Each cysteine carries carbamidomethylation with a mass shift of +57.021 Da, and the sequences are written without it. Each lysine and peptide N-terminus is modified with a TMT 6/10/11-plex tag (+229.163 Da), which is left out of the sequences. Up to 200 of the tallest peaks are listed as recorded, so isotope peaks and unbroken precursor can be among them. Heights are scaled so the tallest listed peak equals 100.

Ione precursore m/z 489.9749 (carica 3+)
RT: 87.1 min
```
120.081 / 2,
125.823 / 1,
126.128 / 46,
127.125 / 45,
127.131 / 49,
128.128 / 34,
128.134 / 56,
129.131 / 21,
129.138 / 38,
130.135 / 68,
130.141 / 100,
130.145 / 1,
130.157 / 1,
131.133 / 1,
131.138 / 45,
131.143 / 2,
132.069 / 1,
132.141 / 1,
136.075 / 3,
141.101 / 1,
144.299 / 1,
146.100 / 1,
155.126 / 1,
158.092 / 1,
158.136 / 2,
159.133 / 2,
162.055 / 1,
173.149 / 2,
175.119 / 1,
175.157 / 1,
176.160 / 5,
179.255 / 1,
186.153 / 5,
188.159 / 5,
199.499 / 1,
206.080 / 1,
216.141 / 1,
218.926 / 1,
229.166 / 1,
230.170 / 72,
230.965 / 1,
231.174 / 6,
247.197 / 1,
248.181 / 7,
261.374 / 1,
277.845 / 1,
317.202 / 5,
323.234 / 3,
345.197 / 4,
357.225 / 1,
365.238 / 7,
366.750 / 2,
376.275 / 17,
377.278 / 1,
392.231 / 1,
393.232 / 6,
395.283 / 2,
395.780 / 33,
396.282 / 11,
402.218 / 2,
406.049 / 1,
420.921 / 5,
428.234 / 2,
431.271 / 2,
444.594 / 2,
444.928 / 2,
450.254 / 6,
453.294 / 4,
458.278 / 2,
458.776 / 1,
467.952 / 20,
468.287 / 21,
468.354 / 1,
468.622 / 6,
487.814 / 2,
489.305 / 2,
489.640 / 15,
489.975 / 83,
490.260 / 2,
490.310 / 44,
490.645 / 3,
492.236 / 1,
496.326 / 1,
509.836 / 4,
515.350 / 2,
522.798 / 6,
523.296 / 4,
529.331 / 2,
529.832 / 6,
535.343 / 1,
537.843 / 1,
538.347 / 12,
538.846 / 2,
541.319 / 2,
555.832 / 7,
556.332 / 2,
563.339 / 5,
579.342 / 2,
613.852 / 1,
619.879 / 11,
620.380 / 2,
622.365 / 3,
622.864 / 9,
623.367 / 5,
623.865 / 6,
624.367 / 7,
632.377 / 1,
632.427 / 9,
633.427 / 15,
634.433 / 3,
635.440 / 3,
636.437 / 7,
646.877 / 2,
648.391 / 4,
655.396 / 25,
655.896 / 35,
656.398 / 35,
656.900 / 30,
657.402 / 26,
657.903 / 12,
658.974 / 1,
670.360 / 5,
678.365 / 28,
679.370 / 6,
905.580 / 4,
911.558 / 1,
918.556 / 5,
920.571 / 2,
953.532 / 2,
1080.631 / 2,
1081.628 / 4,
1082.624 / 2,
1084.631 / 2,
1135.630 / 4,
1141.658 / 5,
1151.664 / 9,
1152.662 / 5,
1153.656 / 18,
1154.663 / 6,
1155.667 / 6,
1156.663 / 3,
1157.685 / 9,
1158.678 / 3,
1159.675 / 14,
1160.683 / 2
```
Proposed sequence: YGLDGKK
Probability correct: 0.98
PTMs: only the fixed ones
Monoisotopic mass: 1466.9065 Da
Precursor error: -2.5 ppm
Share of listed intensity explained: 61%
Bond coverage: 5 of 6
Protein: Alpha-2-macroglobulin receptor-associated protein (LRPAP1, P30533)
Position in protein: 122-128
Taxon: Homo sapiens
Precursor neutral mass: 1466.903 Da
Order not fixed by the main ion series: G5-K6
Matched peaks:
reporter	126.128
reporter	127.125
reporter	127.131
reporter	128.128
reporter	128.134
reporter	129.131
reporter	129.138
reporter	130.135
reporter	130.141
reporter	130.145
reporter	131.133
reporter	131.138
reporter	131.143
reporter isotope	132.141
imm Y	136.075
whole tag	230.170
whole tag isotope	231.174
a1	365.238
y1	376.275
y1 isotope	377.278
b1	393.232
y3++	395.780
y3++ isotope	396.282
b2	450.254
y4++	453.294
prec+++	489.975
prec+++ isotope	490.310
prec+++ 2nd isotope	490.645
y5++	509.836
y6-NH3++	529.832
a3	535.343
y6++	538.347
y6++ isotope	538.846
b3	563.339
b4	678.365
b4 isotope	679.370
y4	905.580

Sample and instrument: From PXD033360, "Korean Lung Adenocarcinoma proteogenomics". Organism(s): Homo sapiens. The digesting enzyme was trypsin. Instrument = Q Exactive; fragmentation = HCD.